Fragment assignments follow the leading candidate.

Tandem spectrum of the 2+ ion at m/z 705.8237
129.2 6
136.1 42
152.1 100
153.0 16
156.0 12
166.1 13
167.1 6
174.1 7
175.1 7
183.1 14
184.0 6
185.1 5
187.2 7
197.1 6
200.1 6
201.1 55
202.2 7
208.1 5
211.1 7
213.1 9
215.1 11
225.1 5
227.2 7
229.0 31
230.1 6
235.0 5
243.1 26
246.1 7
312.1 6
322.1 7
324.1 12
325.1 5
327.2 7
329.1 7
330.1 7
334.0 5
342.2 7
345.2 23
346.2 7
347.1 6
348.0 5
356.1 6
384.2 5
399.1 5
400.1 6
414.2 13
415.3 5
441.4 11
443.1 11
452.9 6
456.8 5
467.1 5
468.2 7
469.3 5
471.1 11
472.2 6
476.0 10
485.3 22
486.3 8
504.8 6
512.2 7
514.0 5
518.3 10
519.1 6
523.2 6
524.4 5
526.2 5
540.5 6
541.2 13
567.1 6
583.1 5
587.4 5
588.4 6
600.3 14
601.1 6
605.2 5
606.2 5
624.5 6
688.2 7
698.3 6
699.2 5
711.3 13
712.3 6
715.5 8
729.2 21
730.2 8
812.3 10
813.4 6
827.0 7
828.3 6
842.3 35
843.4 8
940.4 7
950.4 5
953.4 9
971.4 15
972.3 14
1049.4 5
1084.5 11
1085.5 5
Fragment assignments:
y(3) +PTK: 345.2
y(4) +S[Phospho]: 512.2
y(5) +A: 583.1
y(6) +D: 698.3
y(8) +IE: 940.4
b(2) +EV: 229.0
b(3) +I: 342.2
b(4) +E: 471.1
b(7) +IED: 828.3
y(3)-H2O: 327.2
y(5)-H3PO4: 485.3
y(6)-H3PO4: 600.3
y(7)-H3PO4: 729.2
y(8)-H3PO4: 842.3
y(9)-H3PO4: 971.4
y(10)-H3PO4: 1084.5
b(2)-H2O: 211.1
b(3)-H2O: 324.1
a(2): 201.1
a(4): 443.1
y(4)-H3PO4 or y(7)++: 414.2
y(7)-H3PO4 13C: 730.2
y(8)-H3PO4 13C: 843.4
y(10)-H3PO4 13C: 1085.5
Shortlist:
* EVIEIEDAS[Phospho]PTK, fairly high
Modified residues: phosphorylation on S9; Formula: C57H96N13O26P; Precursor mass error: +0.1 ppm; Matched intensity: 34%; Protein match: Transcriptional regulator ATRX (Atrx, Q61687); Location: 1504-1515; Species: Mus musculus

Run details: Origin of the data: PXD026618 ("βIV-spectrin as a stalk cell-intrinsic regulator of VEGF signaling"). The biological source of the sample is Mus musculus. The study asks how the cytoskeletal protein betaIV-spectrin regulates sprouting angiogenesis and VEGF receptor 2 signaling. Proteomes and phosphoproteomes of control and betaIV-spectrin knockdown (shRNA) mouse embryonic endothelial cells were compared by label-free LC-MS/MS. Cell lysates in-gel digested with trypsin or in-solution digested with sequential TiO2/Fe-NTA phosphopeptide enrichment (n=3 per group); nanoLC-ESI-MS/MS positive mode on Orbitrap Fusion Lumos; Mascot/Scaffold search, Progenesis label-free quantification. Conditions of this sample: material: endothelial cells; extract: phosphopeptide enrichment, TiO2. Data were collected on Orbitrap Fusion Lumos. Fragment m/z values are accurate only to about 0.5.